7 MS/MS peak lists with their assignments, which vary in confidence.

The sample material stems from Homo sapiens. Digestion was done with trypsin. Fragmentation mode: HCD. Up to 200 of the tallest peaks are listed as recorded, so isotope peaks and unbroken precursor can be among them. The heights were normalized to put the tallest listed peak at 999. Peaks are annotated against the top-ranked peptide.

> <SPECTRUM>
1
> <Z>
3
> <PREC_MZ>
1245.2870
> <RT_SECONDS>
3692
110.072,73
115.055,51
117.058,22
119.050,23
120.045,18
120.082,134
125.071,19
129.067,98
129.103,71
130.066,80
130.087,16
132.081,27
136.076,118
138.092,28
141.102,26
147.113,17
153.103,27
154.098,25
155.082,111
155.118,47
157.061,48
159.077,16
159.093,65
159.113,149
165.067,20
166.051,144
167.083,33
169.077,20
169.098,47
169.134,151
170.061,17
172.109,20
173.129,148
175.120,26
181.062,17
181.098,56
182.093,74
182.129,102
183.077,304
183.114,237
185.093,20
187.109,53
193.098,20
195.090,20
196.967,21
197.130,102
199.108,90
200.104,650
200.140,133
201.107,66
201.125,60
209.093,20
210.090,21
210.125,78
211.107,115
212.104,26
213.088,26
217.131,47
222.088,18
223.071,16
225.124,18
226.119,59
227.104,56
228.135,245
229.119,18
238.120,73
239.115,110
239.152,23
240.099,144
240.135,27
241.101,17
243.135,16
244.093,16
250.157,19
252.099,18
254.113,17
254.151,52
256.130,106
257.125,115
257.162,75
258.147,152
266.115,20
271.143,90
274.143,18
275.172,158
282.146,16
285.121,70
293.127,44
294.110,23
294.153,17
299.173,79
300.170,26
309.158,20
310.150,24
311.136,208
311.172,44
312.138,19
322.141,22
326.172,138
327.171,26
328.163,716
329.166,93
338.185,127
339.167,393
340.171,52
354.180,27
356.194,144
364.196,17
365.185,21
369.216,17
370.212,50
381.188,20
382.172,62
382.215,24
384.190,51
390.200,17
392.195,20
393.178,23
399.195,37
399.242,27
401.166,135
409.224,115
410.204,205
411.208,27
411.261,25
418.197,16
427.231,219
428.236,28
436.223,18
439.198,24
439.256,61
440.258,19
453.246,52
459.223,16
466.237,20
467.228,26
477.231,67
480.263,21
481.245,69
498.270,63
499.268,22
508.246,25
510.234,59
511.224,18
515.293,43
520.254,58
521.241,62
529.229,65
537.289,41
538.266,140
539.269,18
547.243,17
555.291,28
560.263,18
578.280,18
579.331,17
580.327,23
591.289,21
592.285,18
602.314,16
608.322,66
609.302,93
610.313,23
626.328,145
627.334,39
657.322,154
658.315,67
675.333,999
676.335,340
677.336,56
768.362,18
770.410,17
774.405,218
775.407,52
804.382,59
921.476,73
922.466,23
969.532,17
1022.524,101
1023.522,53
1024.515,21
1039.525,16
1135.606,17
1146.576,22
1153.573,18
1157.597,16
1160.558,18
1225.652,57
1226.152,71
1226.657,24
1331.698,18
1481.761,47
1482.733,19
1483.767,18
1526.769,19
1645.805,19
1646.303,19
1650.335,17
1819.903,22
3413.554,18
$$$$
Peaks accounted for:
- 110.07: immonium H
- 120.08: immonium F
- 129.10: y1-H2O
- 130.09: y1-NH3
- 136.08: immonium Y
- 138.09: y2 2+
- 141.10: internal AP-CO
- 147.11: y1
- 159.09: immonium W
- 159.11: internal SV-CO
- 169.10: internal AP
- 169.13: internal PV-CO
- 172.11: a2
- 173.13: internal LS-CO
- 181.10: internal PT-H2O
- 182.09: b2-H2O
- 183.08: b2-NH3
- 183.11: internal LS-H2O
- 187.11: internal SV
- 195.09: internal GH
- 197.13: internal PV
- 199.11: internal PT
- 200.10: b2
- 200.14: internal QV-CO
- 201.11: b2 13C
- 201.13: internal LS
- 211.11: internal VE-H2O
- 225.12: internal EL-H2O
- 228.14: internal QV
- 229.12: internal VE
- 243.14: internal EL
- 244.09: internal DQ
- 257.13: internal QQ
- 257.16: y2-H2O
- 258.15: y2-NH3
- 275.17: y2
- 299.17: internal VQA
- 300.17: a3
- 310.15: b3-H2O
- 311.14: b3-NH3
- 312.14: b3-NH3 13C
- 326.17: internal PVE
- 328.16: b3
- 329.17: b3 13C
- 356.19: internal QQV
- 381.19: internal SVGH
- 390.20: y3
- 401.17: internal PTSD
- 409.22: b4-H2O
- 410.20: b4-NH3
- 411.21: b4-NH3 13C
- 427.23: b4
- 428.24: b4 13C
- 439.26: internal PVEL
- 440.26: internal PVEL 13C
- 459.22: y4-H2O
- 477.23: y4
- 529.23: internal PTSDQ
- 538.27: b5-NH3
- 539.27: b5-NH3 13C
- 555.29: b5
- 560.26: y5-H2O
- 578.28: y5
- 608.32: b6-H2O
- 609.30: b6-NH3
- 626.33: b6
- 627.33: b6 13C
- 657.32: y6-H2O
- 658.32: y6-NH3
- 675.33: y6
- 676.34: y6 13C
- 677.34: y6 13C2
- 774.41: y7
- 775.41: y7 13C
- 921.48: y8
- 1022.52: y9
- 1023.52: y9 13C
- 1135.61: y10
- 1153.57: b21-NH3 2+
- 1645.81: y29-NH3 2+
- 1646.30: y29-NH3 2+ 13C
- 1819.90: y16
Leading candidate: AQQVQAPVELYSDWLSVGHVDEFLTFVPTSDQK (prob. 0.85)
Molecular formula: C170H253N41O54 | Share of listed intensity explained: 66% | Observed mass: 3732.839 Da | Residues whose order the peaks leave open: A1-Q2, P7-V17, G18-F23

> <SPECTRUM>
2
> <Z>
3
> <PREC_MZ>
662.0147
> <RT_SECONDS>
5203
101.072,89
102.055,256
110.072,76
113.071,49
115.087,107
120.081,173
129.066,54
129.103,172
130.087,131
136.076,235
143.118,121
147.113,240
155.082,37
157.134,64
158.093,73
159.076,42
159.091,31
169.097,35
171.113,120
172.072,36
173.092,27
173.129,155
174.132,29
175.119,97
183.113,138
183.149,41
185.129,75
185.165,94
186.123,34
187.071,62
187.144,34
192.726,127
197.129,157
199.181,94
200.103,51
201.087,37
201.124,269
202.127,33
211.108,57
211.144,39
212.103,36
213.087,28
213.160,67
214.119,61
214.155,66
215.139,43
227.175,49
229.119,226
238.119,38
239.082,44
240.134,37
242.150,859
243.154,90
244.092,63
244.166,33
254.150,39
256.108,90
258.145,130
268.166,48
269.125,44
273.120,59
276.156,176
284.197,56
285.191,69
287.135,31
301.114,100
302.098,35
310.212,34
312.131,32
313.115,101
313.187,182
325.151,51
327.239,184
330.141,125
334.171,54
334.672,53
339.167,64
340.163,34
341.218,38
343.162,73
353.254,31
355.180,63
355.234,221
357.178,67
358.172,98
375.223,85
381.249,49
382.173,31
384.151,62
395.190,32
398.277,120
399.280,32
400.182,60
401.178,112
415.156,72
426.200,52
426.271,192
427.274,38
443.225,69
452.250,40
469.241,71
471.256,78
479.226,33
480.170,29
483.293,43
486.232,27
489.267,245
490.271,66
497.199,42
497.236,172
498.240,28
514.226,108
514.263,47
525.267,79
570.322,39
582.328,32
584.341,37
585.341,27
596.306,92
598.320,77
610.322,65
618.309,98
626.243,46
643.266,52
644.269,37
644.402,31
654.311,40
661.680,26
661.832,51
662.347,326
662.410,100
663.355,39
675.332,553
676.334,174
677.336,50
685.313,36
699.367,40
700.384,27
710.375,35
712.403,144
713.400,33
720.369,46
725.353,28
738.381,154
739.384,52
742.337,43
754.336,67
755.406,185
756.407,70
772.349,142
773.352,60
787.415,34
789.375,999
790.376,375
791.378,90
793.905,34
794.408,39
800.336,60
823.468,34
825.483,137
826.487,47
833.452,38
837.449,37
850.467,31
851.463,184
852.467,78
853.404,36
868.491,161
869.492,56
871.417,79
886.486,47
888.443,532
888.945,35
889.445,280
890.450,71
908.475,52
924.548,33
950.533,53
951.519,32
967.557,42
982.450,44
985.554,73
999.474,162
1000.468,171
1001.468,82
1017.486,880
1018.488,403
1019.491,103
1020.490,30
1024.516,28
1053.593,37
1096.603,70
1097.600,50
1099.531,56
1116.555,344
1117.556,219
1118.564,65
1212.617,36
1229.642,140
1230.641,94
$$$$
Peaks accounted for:
- 101.07: a2
- 102.06: immonium E
- 129.07: b2
- 129.10: y1-H2O
- 130.09: y1-NH3
- 143.12: internal GL-CO
- 147.11: y1
- 157.13: internal LA-CO
- 159.08: internal GE-CO
- 171.11: internal GL
- 172.07: internal NG
- 185.13: internal LA
- 185.17: internal LV-CO
- 186.12: internal VN-CO
- 187.07: internal GE
- 199.18: internal LL-CO
- 201.12: internal VE-CO
- 202.13: internal VE-CO 13C
- 211.11: internal VE-H2O
- 213.16: internal LV
- 214.12: internal VN
- 214.16: a3
- 227.18: internal LL
- 229.12: internal VE
- 242.15: b3
- 243.15: b3 13C
- 244.09: internal EN
- 258.15: y2-H2O
- 273.12: internal DR[+0.9840]
- 276.16: y2
- 284.20: internal GLL
- 301.11: internal NGE
- 325.15: internal EVN-H2O
- 327.24: a4
- 330.14: internal GDR[+0.9840]
- 343.16: internal EVN
- 355.23: b4
- 357.18: internal LAGD
- 375.22: y3
- 395.19: y7 2+
- 398.28: a5
- 399.28: a5 13C
- 400.18: internal EVNG
- 401.18: internal AGDR[+0.9840]
- 415.16: internal NGEN
- 426.27: b5
- 427.27: b5 13C
- 443.23: internal GDR[+0.9840]L
- 471.26: y4-H2O
- 483.29: b6
- 489.27: y4
- 490.27: y4 13C
- 570.32: a7
- 598.32: b7
- 618.31: y5
- 675.33: y6
- 676.33: y6 13C
- 677.34: y6 13C2
- 738.38: b8-NH3
- 739.38: b8-NH3 13C
- 755.41: b8
- 756.41: b8 13C
- 772.35: y7-NH3
- 773.35: y7-NH3 13C
- 789.38: y7
- 790.38: y7 13C
- 791.38: y7 13C2
- 851.46: b9-NH3
- 852.47: b9-NH3 13C
- 868.49: b9
- 869.49: b9 13C
- 871.42: y8-NH3
- 888.44: y8
- 889.45: y8 13C
- 890.45: y8 13C2
- 950.53: b10-NH3
- 967.56: b10
- 999.47: y9-H2O
- 1000.47: y9-NH3
- 1001.47: y9-NH3 13C
- 1017.49: y9
- 1018.49: y9 13C
- 1019.49: y9 13C2
- 1020.49: y9 13C3
- 1096.60: b11
- 1097.60: b11 13C
- 1099.53: y10-NH3
- 1116.56: y10
- 1117.56: y10 13C
- 1118.56: y10 13C2
- 1212.62: y11-NH3
- 1229.64: y11
- 1230.64: y11 13C
Leading candidate: AGLLAGDR[+0.9840]LVEVNGENVEK (prob. 0.99)
Molecular formula: C84H142N24O31 | Share of listed intensity explained: 68% | Observed mass: 1983.022 Da | Residues whose order the peaks leave open: A1-G2

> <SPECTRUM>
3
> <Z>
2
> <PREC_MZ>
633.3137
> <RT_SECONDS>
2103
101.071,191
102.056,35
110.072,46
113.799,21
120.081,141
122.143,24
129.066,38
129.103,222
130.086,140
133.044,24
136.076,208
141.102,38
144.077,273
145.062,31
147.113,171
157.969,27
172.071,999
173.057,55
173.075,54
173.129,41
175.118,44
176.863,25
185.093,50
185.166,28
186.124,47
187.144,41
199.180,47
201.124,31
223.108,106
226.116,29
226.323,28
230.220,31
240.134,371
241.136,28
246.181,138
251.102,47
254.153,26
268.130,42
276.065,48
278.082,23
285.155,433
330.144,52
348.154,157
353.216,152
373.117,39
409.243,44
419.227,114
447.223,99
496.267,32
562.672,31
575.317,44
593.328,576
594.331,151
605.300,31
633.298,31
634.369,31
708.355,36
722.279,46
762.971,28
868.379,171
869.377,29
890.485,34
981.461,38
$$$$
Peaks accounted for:
- 101.07: immonium Q
- 129.10: y1-H2O
- 130.09: y1-NH3
- 133.04: immonium C(cam)
- 136.08: immonium Y
- 144.08: a1
- 147.11: y1
- 172.07: b1
- 173.08: b1 13C
- 185.09: internal PS
- 223.11: internal SY-CO
- 246.18: y2
- 251.10: internal SY
- 268.13: b2-NH3
- 276.07: internal C[+57.0215]D
- 285.16: b2
- 330.14: internal PSY-H2O
- 348.15: internal PSY
- 373.12: internal C[+57.0215]DP
- 409.24: y3
- 447.22: internal PSYV
- 575.32: y5-H2O
- 593.33: y5
- 594.33: y5 13C
- 708.36: y6
- 868.38: y7
- 869.38: y7 13C
- 981.46: y8
Leading candidate: [+43.0058]-QLIC[+57.0215]DPSYVK (prob. 0.99)
Molecular formula: C55H88N14O18S | Share of listed intensity explained: 71% | Observed mass: 1264.613 Da | Residues whose order the peaks leave open: P6-S7

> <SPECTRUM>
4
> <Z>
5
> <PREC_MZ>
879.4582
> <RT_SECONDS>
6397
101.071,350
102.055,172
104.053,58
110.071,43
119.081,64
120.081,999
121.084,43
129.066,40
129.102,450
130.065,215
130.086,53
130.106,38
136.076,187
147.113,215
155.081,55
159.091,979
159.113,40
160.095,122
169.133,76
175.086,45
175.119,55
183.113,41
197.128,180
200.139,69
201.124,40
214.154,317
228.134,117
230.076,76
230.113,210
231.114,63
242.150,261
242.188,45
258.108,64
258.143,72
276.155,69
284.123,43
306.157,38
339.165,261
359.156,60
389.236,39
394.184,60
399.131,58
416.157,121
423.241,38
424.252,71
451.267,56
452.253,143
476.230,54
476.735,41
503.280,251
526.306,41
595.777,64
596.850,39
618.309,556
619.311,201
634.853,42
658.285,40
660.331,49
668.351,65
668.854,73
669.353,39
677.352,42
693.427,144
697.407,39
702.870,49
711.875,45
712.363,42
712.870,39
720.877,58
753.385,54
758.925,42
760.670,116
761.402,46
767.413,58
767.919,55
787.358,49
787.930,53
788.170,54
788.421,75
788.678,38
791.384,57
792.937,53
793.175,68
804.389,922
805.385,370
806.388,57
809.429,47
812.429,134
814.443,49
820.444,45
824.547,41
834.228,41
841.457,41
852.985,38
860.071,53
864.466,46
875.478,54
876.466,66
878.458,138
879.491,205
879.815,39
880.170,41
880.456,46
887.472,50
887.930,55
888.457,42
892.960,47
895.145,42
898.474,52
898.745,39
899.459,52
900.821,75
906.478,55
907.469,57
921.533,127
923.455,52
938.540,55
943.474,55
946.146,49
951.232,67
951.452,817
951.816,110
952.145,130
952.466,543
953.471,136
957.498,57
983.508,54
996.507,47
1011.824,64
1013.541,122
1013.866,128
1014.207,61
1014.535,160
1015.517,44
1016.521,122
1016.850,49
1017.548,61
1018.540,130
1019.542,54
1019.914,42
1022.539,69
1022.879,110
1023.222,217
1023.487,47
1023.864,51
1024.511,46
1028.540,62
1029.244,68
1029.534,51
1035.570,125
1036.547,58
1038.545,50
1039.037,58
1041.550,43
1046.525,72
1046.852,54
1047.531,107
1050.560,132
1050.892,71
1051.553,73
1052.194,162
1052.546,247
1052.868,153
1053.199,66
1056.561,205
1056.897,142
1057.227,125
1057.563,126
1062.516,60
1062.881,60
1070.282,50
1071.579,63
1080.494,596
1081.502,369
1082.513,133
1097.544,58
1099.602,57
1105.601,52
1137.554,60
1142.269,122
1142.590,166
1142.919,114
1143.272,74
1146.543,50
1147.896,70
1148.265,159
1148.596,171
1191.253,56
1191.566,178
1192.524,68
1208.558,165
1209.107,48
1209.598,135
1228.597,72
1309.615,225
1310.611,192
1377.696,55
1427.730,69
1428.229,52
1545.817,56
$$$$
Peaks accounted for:
- 101.07: a1
- 102.06: immonium E
- 120.08: immonium F
- 121.08: immonium F 13C
- 129.10: y1-H2O
- 130.09: y1-NH3
- 130.11: y1-H2O 13C
- 147.11: y1
- 155.08: internal GP
- 159.09: immonium W
- 160.10: immonium W 13C
- 169.13: internal PV-CO
- 183.11: internal VT-H2O
- 197.13: internal PV
- 200.14: internal LN-CO
- 201.12: internal VT
- 214.15: a2
- 228.13: internal LN
- 230.08: internal DN
- 230.11: internal TQ
- 242.15: b2
- 242.19: internal LK
- 258.11: internal EQ
- 258.14: y2-H2O
- 276.16: y2
- 339.17: b3-NH3
- 359.16: internal TQE
- 389.24: y3
- 394.18: y6-NH3 2+
- 416.16: internal DNW
- 451.27: b4-H2O
- 452.25: b4-NH3
- 476.23: y7 2+
- 476.74: y7 2+ 13C
- 503.28: y4
- 595.78: y9-H2O 2+
- 618.31: y5
- 619.31: y5 13C
- 668.35: b11-H2O 2+
- 668.85: b11-NH3 2+
- 669.35: b11-NH3 2+ 13C
- 677.35: b11 2+
- 693.43: b6-NH3
- 711.88: b12-H2O 2+
- 712.36: b12-NH3 2+
- 712.87: b12-NH3 2+ 13C
- 720.88: b12 2+
- 761.40: b13-H2O 2+
- 787.36: y6-NH3
- 804.39: y6
- 812.43: b14-NH3 2+
- 906.48: b23 3+
- 921.53: b8-NH3
- 951.45: y7
- 951.82: y24 3+
- 952.15: y24 3+ 13C
- 1028.54: b27 3+
- 1035.57: b9-NH3
- 1052.19: y27 3+
- 1080.49: y8
- 1081.50: y8 13C
- 1082.51: y8 13C2
- 1208.56: y9
- 1309.62: y10
- 1310.61: y10 13C
Leading candidate: QLNLKLLDNWDSVTSTFSKLREQLGPVTQEFWDNLEK isolated at M+1 (prob. 0.85) or QLNLKLLDNWDSVTSTFSKLREQ[+0.9840]LGPVTQEFWDNLEK (prob. 0.05)
Molecular formula: C198H307N51O62 | Share of listed intensity explained: 53% | Observed mass: 4392.255 Da (M+1 peak) | Residues whose order the peaks leave open: Q1-L2, N3-W10, T14-Q23, L24-V27

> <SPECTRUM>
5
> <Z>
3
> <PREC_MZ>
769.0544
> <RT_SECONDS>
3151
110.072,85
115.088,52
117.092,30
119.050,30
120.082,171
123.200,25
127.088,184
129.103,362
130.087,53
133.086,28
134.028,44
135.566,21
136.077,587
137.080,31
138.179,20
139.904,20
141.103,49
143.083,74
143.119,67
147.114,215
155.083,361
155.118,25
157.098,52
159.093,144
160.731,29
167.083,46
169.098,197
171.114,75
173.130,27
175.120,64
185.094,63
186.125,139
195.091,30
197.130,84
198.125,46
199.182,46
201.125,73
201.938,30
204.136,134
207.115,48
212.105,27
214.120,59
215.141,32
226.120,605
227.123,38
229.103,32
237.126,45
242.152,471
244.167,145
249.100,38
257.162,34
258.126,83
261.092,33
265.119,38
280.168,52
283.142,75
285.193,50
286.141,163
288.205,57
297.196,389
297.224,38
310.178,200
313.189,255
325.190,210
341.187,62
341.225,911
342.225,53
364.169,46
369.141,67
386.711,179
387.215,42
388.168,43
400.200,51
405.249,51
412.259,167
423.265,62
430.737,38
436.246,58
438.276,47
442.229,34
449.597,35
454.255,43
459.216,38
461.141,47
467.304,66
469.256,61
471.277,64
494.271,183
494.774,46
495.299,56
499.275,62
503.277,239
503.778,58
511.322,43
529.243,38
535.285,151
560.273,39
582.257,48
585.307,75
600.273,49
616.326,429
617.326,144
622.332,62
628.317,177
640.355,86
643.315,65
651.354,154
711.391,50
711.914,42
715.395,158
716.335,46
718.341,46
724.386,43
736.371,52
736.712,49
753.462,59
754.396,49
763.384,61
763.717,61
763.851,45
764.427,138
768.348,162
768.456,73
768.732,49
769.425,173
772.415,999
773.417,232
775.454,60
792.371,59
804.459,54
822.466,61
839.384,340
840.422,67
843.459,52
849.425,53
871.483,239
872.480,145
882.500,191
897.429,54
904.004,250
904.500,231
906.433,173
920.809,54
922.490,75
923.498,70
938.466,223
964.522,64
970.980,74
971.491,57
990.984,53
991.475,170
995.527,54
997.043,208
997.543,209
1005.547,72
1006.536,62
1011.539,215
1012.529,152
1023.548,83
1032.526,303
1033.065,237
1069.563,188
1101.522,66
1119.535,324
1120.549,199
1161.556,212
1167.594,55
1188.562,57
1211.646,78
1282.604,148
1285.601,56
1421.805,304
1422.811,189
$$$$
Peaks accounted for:
- 110.07: immonium H
- 120.08: immonium F
- 129.10: y1-H2O
- 130.09: y1-NH3
- 136.08: immonium Y
- 137.08: immonium Y 13C
- 147.11: y1
- 169.10: a2
- 186.13: y2-H2O
- 204.14: y2
- 286.14: internal GID
- 325.19: internal PAVG
- 386.71: y7 2+
- 387.22: y7 2+ 13C
- 436.25: y8 2+
- 438.28: internal PAVGI
- 469.26: y4
- 616.33: y5
- 617.33: y5 13C
- 715.40: y6
- 763.38: p-NH3 3+
- 763.72: p-NH3 3+ 13C
- 772.42: y7
- 773.42: y7 13C
- 871.48: y8
- 872.48: y8 13C
- 1006.54: b11-H2O
- 1101.52: y10-NH3
Leading candidate: [+42.0106]-GPAVGIDLGTTYSC[+57.0215]VGVFQHGK (prob. 0.90)
Molecular formula: C102H157N27O32S | Share of listed intensity explained: 26% | Observed mass: 2304.141 Da | Residues whose order the peaks leave open: G1-C14, Q19-H20

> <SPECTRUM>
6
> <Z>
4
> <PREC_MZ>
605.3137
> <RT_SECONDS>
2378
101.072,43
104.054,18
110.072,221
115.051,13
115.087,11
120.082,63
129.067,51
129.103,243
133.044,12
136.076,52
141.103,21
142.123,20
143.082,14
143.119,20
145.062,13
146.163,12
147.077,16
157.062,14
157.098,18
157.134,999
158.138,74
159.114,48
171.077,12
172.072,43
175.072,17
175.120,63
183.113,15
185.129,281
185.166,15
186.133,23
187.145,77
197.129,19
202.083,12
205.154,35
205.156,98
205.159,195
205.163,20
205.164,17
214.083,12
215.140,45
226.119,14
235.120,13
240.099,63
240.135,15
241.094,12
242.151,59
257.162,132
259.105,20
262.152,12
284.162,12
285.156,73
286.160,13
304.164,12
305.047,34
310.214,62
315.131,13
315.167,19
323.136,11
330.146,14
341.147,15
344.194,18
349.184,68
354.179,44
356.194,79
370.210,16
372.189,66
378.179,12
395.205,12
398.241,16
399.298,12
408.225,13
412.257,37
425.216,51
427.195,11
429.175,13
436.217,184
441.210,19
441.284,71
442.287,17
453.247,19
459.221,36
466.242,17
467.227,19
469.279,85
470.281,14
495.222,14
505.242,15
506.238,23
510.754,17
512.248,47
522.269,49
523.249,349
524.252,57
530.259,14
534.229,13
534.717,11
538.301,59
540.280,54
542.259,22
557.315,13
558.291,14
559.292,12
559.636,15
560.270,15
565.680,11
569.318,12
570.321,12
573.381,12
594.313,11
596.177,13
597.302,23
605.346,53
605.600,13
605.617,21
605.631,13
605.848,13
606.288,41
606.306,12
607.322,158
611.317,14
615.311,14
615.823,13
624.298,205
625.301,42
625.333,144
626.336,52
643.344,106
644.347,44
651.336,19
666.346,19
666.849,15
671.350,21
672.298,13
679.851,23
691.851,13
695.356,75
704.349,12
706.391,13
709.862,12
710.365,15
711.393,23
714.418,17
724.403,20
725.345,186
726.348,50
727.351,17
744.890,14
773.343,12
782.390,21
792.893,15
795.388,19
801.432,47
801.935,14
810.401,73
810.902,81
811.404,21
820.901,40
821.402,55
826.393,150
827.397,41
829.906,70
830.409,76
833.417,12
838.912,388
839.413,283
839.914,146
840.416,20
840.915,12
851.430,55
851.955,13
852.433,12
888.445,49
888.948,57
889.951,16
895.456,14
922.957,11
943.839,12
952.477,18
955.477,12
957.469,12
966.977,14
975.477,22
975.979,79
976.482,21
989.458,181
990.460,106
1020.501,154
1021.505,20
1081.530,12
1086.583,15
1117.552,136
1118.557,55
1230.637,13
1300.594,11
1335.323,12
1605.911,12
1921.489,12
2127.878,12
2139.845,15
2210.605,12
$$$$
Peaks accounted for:
- 115.05: internal GG
- 129.10: internal VG-CO
- 136.08: immonium Y
- 145.06: internal GS
- 147.08: internal SS-CO
- 157.06: internal SS-H2O
- 157.10: internal VG
- 157.13: a2
- 158.14: a2 13C
- 172.07: internal GGG
- 175.07: internal SS
- 175.12: y1
- 185.13: b2
- 186.13: b2 13C
- 187.15: internal TI-CO
- 197.13: internal TI-H2O
- 202.08: internal GGS
- 215.14: internal TI
- 242.15: b3
- 259.11: internal GGGS
- 262.15: y2
- 285.16: internal IGGG
- 286.16: internal IGGG 13C
- 315.17: internal GGLS
- 349.18: y3
- 356.19: b5
- 436.22: y4
- 441.28: a6
- 442.29: a6 13C
- 469.28: b6
- 470.28: b6 13C
- 505.24: y5-H2O
- 523.25: y5
- 524.25: y5 13C
- 538.30: b7-H2O
- 615.82: y11 2+
- 624.30: y6
- 625.30: y6 13C
- 625.33: b8-H2O
- 626.34: b8-H2O 13C
- 643.34: b8
- 644.35: b8 13C
- 666.35: y12 2+
- 666.85: y12 2+ 13C
- 706.39: b17-H2O 2+
- 709.86: y13 2+
- 710.37: y13 2+ 13C
- 724.40: b9-H2O
- 725.35: y7
- 726.35: y7 13C
- 727.35: y7 13C2
- 810.40: y16 2+
- 810.90: y16 2+ 13C
- 811.40: y16 2+ 13C2
- 826.39: y8
- 827.40: y8 13C
- 829.91: y17-H2O 2+
- 830.41: y17-H2O 2+ 13C
- 838.91: y17 2+
- 839.41: y17 2+ 13C
- 839.91: y17 2+ 13C2
- 840.42: y17 2+ 13C3
- 888.45: y18 2+
- 888.95: y18 2+ 13C
- 922.96: y19-H2O 2+
- 975.48: y20 2+
- 989.46: y9
- 990.46: y9 13C
- 1117.55: y10
- 1118.56: y10 13C
- 1230.64: y11
Leading candidate: AIGGGLSSVGGGSSTIKYTTTSSSSR (prob. 0.99)
Molecular formula: C99H168N30O40 | Share of listed intensity explained: 63% | Observed mass: 2417.226 Da | Residues whose order the peaks leave open: A1-I2, G11-S13

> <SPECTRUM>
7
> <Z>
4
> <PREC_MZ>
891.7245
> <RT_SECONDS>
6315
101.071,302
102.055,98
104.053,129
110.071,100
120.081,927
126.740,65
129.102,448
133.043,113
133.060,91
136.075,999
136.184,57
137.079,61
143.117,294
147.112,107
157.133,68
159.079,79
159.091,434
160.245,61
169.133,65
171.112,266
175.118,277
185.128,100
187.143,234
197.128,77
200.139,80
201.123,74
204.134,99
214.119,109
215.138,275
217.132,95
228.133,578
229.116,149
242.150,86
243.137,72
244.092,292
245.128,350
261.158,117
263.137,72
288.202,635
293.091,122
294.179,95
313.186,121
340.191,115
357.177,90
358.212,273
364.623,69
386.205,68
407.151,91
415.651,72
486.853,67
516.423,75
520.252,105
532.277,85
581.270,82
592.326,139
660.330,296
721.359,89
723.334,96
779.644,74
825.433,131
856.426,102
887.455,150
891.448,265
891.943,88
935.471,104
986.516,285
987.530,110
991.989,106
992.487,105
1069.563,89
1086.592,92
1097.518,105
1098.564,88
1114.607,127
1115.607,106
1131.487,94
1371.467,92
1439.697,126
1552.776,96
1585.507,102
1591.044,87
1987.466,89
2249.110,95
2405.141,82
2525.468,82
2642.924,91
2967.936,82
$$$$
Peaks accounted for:
- 101.07: immonium Q
- 102.06: immonium E
- 110.07: immonium H
- 120.08: immonium F
- 133.04: immonium C(cam)
- 175.12: y1
- 187.14: a2
- 197.13: b2-H2O
- 215.14: b2
- 242.15: internal AIG
- 288.20: y2
- 294.18: b3-H2O
- 313.19: internal VVN
- 357.18: internal ENL
- 358.21: internal PFI
- 386.21: y3-NH3
- 532.28: y4
- 660.33: y6
- 887.46: y8
- 986.52: y9
- 991.99: y19 2+
- 992.49: y19 2+ 13C
- 1439.70: y13
- 1552.78: y14
Leading candidate: LTPFIIQENLNLALNSASAIGC[+57.0215]HVVNIGAEDLR isolated at M+1 (prob. 0.80)
Observed mass: 3562.869 Da (M+1 peak)